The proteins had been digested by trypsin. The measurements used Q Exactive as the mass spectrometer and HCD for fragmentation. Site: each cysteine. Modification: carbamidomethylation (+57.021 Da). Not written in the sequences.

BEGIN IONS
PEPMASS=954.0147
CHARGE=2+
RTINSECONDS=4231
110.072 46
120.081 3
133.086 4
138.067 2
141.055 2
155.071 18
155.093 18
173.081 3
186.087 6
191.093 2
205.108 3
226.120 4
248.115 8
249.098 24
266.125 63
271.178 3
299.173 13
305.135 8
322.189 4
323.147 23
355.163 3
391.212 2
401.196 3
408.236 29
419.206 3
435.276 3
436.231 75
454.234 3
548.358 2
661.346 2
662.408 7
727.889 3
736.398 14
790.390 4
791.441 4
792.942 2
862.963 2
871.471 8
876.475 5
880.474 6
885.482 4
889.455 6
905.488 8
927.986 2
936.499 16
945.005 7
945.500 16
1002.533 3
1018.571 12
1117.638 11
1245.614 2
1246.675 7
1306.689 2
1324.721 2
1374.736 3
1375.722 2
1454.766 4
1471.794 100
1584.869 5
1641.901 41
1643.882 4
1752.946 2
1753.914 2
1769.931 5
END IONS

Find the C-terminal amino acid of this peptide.
Phenylalanine (F)

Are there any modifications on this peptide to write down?
No, there is none to report.

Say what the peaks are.
322.189 -> y2 +RF, 435.276 -> y3 +L, 548.358 -> y4 +L, 662.408 -> y5 +N, 791.441 -> y6 +E, 905.488 -> y7 +N, 1018.571 -> y8 +L, 1117.638 -> y9 +V, 1246.675 -> y10 +E, 1374.736 -> y11 +Q, 1471.794 -> y12 +P, 736.398 -> y12 2+, 1584.869 -> y13 +L, 792.942 -> y13 2+, 1641.901 -> y14 +G, 1769.931 -> y15 +Q, 885.482 -> y15 2+, 266.125 -> b2 +HQ, 323.147 -> b3 +G, 436.231 -> b4 +L, 661.346 -> b6 +PQ, 790.390 -> b7 +E, 889.455 -> b8 +V, 1002.533 -> b9 +L, 1245.614 -> b11 +NE, 871.471 -> b15 2+, 727.889 -> y12-NH3 2+, 1752.946 -> y15-NH3, 876.475 -> y15-H2O 2+, 248.115 -> b2-H2O, 249.098 -> b2-NH3, 305.135 -> b3-H2O, 419.206 -> b4-NH3, 862.963 -> b15-NH3 2+, 408.236 -> a4, 945.005 -> precursor-H2O 2+, 945.500 -> precursor-NH3 2+, 186.087 -> int QG, 226.120 -> int PQ, 299.173 -> int QGL, 355.163 -> int PQE, 454.234 -> int PQEV, 110.072 -> imm H, 120.081 -> imm F

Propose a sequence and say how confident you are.
HQGLPQEVLNENLLRF
Conf.: 0.99
Alternatives: none in contention

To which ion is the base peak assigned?
m/z 1471.794, ion y12, the last 12 residues (PQEVLNENLLRF), charge 1+.